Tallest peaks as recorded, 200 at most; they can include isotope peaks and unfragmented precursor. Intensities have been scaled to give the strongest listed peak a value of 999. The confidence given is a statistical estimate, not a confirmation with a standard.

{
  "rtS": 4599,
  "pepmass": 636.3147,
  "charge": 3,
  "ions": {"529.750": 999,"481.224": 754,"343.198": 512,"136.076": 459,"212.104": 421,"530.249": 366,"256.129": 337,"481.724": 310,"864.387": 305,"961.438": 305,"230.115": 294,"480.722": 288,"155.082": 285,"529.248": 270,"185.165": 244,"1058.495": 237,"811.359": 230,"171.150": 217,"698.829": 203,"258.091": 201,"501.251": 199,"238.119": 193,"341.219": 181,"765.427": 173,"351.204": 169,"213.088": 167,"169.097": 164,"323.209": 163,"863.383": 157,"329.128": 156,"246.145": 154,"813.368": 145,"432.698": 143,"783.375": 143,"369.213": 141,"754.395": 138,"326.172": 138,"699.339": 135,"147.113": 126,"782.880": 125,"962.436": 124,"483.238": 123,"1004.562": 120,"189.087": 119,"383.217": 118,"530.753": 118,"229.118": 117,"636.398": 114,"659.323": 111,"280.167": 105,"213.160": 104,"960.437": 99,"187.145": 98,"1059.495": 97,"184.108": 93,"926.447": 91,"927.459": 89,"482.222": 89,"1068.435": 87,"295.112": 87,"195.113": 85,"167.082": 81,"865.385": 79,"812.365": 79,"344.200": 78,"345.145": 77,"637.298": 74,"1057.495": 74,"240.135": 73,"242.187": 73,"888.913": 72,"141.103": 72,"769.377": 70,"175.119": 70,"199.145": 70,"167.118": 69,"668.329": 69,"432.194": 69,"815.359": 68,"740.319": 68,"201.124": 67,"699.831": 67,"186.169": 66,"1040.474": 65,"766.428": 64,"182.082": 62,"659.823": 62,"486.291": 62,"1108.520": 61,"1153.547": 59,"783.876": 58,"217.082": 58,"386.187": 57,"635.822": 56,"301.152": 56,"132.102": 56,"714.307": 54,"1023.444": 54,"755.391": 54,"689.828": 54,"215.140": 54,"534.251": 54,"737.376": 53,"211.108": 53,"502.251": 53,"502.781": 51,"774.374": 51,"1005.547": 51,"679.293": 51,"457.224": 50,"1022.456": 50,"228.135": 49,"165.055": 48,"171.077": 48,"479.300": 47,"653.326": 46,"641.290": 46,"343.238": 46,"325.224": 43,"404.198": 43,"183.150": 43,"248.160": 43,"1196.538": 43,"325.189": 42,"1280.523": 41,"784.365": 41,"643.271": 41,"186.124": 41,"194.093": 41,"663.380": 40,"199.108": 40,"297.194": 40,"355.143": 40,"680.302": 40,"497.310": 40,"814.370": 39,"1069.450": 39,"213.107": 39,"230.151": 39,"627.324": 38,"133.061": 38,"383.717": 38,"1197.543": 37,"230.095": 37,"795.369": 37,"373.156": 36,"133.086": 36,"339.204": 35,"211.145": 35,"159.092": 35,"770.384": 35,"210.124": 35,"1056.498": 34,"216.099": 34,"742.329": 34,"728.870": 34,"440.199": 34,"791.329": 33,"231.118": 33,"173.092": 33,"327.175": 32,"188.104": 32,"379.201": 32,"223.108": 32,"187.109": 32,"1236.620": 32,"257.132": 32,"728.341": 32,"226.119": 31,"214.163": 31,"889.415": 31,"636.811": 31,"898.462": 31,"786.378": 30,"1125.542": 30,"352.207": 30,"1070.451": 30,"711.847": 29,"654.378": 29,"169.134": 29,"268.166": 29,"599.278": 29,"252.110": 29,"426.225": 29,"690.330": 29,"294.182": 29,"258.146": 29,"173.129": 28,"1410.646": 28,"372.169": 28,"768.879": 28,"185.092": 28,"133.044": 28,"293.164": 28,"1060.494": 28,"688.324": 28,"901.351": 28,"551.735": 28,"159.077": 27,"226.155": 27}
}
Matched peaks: y1 +L at 132.102, y2 +N at 246.145, y3 +P at 343.198, y9 at 1056.498, y10 +P at 1153.547, y12 +PC(cam) at 1410.646, b2 +GP at 155.082, b3 +T at 256.129, b4 +I at 369.213, b5 +K at 497.310, b7 +PC(cam) at 754.395, b8++ +P at 426.225, b10 +PC(cam) at 1108.520, b11 +K at 1236.620, b12++ +C(cam) at 698.829, b14++ +PA at 782.880, y2-NH3 at 229.118, y3-H2O at 325.189, y3-NH3 at 326.172, b3-H2O at 238.119, b4-H2O at 351.204, b5-H2O at 479.300, b12-H2O++ at 689.828, a3 at 228.135, a4 at 341.219, internal-C(cam)PA at 329.128, internal-PC(cam)P at 355.143, internal-KPC(cam) at 386.187, internal-KC(cam)PA at 457.224, internal-KPC(cam)P at 483.238, internal-PPC(cam)KC(cam) at 643.271, internal-PC(cam)KC(cam)PA at 714.307, internal-PC(cam)PPC(cam)K at 740.319, imm(C(cam)) at 133.044, b3 isotope at 257.132, y3-NH3 isotope at 327.175, y3 isotope at 344.200, b4-H2O isotope at 352.207, b12-H2O++ isotope at 690.330, b14++ isotope at 783.375, b14++ 2nd isotope at 783.876
Peptide call: GPTIKPC(cam)PPC(cam)KC(cam)PAPNL
Posterior probability: 99%
Modifications: carbamidomethylation on C7, carbamidomethylation on C10 and carbamidomethylation on C12
Share of listed intensity explained: 23%
Bond coverage: 12 of 16
Measured neutral mass: 1905.922 Da
Termini: one end was not made by the enzyme
Residues whose order the peaks leave open: G1-P2, P6-C7, P9-C10, P13-A14

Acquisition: Enzyme used for proteolysis: trypsin. The fragmentation method was HCD, and the measurements were made on Q Exactive HF.